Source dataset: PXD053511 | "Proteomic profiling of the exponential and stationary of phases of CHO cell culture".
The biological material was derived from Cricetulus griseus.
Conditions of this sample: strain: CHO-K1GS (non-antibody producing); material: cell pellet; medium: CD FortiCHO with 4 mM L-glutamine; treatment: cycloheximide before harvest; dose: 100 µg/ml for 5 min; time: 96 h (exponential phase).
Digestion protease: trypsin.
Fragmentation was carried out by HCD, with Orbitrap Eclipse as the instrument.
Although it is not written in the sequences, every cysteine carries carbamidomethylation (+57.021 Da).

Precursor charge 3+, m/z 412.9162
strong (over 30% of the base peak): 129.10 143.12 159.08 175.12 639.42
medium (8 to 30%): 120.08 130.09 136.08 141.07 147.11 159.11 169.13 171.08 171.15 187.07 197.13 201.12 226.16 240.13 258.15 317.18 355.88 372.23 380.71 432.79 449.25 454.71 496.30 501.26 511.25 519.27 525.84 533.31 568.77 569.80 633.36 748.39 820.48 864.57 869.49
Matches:
1. DASVPKPGPLKK	90%
PTMs: none; Elemental formula: C56H97N15O16; Monoisotopic mass: 1235.7238 Da; Error: +2.4 ppm; Bond coverage: 4 of 11; Species: Cricetulus griseus; Precursor neutral mass: 1235.727 Da
Interpreted peaks: 129.10 y1-H2O; 130.09 y1-NH3; 147.11 y1; 159.08 a2; 187.07 b2; 240.13 internal ASV-H2O; 258.15 internal ASV; 432.79 y8^2; 525.84 y10^2; 639.42 y6; 864.57 y8